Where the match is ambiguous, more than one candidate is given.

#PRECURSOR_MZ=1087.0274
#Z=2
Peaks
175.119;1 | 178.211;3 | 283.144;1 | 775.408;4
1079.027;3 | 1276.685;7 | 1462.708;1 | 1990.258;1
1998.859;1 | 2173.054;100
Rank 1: FYGQQASDTMLRPEQVFR
Chance of being right: 60%
Precursor neutral mass: 2172.040 Da
Peak labels:
175.119: y1
775.408: y6
1276.685: y10
283.144: a2
2173.054: precursor

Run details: The study covers Spodoptera frugiperda and Trichoplusia ni. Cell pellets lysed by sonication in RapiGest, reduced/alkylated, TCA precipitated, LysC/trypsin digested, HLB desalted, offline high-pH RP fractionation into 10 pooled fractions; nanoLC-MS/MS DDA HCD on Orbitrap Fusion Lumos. Enzymatic digestion was performed using trypsin. The peak lists were processed by MaxQuant, which moves fragments of known charge to their 1+ m/z.